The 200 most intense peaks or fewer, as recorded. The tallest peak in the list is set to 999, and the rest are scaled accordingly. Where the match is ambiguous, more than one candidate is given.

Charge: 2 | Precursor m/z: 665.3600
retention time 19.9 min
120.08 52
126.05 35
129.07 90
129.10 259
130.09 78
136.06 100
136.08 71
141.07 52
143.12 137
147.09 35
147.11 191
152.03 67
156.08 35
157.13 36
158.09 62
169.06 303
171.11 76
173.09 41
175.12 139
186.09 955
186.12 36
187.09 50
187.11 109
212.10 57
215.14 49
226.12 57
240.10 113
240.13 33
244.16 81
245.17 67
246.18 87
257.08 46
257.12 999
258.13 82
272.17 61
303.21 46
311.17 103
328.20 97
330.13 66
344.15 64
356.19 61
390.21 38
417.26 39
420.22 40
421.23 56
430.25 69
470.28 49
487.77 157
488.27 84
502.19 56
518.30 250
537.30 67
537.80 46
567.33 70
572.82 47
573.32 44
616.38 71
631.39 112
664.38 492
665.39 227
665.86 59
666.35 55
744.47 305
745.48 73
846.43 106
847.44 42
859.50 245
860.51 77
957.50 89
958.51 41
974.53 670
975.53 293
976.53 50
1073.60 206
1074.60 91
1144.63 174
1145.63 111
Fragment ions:
ion	m/z
y1 +K	147.11
y2 +R	303.21
y3 +N	417.26
y4 +T	518.30
y5 +I	631.39
y6 +L	744.47
y7 +D	859.50
y7++	430.25
y8 +N(+0.98)	974.53
y8++	487.77
y9 +V	1073.60
y9++	537.30
y10 +A	1144.63
y10++	572.82
b2 +GQ	186.09
b3 +A	257.12
b4 +V	356.19
y1-H2O	129.10
y1-NH3	130.09
y8-NH3	957.50
b2-NH3	169.06
b3-NH3	240.10
a2	158.09
a4	328.20
int. AV-CO	143.12
int. AV	171.11
int. IT	215.14
int. VN(+0.98)D	330.13
int. N(+0.98)DL	344.15
b2 13C	187.09
b3 13C	258.13
y8++ 13C	488.27
y9++ 13C	537.80
y10++ 13C	573.32
y6 13C	745.48
y7 13C	860.51
y8-NH3 13C	958.51
y8 13C	975.53
y8 13C2	976.53
y9 13C	1074.60
y10 13C	1145.63
Best candidate: GQAVN(+0.98)DLITNRK 99%
Modifications: deamidation on N5; Elemental formula: C55H96N18O20; Monoisotopic mass: 1328.7048 Da; Precursor mass error: +0.5 ppm; Bond coverage: 10 of 11; Protein match: Carboxylesterase 1F (Ces1f, Q91WU0); Species: Mus musculus; Observed mass: 1328.705 Da

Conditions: The material is from Mus musculus. Recorded for this sample: material: kidney mitochondrial membranes; genotype: wild type; health: healthy; time: age 4-5 weeks. Peptides were generated by digestion with trypsin. The measurements used Q Exactive HF as the mass spectrometer and HCD for fragmentation.